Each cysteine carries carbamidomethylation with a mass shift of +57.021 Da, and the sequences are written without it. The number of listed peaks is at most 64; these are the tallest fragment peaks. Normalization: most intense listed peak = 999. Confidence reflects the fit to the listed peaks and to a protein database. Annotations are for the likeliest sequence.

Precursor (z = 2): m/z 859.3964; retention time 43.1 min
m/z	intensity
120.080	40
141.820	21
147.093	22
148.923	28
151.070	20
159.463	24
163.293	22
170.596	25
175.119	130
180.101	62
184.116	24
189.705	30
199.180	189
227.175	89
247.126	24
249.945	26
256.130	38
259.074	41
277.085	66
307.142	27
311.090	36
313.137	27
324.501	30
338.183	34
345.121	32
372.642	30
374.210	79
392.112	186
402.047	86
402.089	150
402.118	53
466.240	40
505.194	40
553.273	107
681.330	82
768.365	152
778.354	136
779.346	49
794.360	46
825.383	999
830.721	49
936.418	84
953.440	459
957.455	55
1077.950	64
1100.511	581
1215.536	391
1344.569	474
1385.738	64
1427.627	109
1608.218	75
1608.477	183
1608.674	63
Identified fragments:
mz,ion
175.119,y1 +R
338.183,y2 +Y
466.240,y3 +Q
553.273,y4 +S
681.330,y5 +Q
768.365,y6 +S
825.383,y7 +G
953.440,y8 +Q
1100.511,y9 +F
1215.536,y10 +D
1344.569,y11 +E
227.175,b2 +LL
374.210,b3 +M[+15.9949]
936.418,y8-NH3
199.180,a2
259.074,internal M[+15.9949]E-H2O
277.085,internal M[+15.9949]E
392.112,internal M[+15.9949]ED
505.194,internal LM[+15.9949]ED
120.080,Imm-F
ID: LLM[+15.9949]EDFQGSQSQYR, secure
Chemical formula: C73H112N20O26S
Error: +0.3 ppm
Backbone bonds with an ion: 12 of 13
Neutral mass: 1716.778 Da
Residues whose order the peaks leave open: none

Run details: The sample under study is from Schistosoma mansoni. Experimental condition: material: esophageal fragment of adult worm; time: adult, 45 days after mouse infection. The digesting enzyme was trypsin. For these measurements the instrument was Q Exactive HF.